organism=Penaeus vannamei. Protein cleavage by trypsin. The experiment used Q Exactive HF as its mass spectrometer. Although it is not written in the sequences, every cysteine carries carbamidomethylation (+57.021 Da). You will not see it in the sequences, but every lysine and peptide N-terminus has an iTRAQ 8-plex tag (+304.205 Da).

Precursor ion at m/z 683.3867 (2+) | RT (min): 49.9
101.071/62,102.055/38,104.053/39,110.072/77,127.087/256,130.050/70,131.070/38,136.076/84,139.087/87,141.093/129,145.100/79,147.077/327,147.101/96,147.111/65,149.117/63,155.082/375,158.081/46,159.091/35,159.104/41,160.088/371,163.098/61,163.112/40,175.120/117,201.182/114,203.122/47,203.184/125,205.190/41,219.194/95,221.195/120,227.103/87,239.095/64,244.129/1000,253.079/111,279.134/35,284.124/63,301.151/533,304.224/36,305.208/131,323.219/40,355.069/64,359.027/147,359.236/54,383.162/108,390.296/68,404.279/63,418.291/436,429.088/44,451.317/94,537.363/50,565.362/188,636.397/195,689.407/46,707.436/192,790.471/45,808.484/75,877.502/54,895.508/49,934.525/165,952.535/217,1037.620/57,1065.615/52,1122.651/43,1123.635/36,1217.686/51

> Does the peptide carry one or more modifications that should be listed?
The answer is no.

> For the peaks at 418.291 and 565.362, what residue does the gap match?
The interval measures 147.071 and matches phenylalanine (F), residue mass 147.068.

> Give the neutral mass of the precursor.
First m/z − 1.00728, then × 2: 1364.759 Da.

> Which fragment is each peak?
imm Q: 101.071
int GP-CO: 127.087
y1-NH3: 130.050
y1: 147.077
int GP: 155.082
y2-NH3: 227.103
y2: 244.129
y3-NH3: 284.124
y3: 301.151
a1: 390.296
b1: 418.291
a2: 537.363
b2: 565.362
b3: 636.397
b4: 707.436
b5-H2O: 790.471
b5: 808.484
b6-H2O: 877.502
b6: 895.508
b7-H2O: 934.525
b7: 952.535
a8: 1037.620
b8: 1065.615
b9: 1122.651

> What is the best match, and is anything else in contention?
IFAATSGIGPQ
Posterior probability: 99%
Could also be: nothing close

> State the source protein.
RNA-directed DNA polymerase (C7M84_000821, A0A423TVE1), residues 1416 to 1426; number of other genes with the same peptide: 2.

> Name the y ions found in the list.
y1, y2 and y3.

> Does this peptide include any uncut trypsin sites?
None.

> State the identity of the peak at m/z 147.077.
m/z: 147.077 | Ion: y1 | Description: the last residue (Q), charge 1+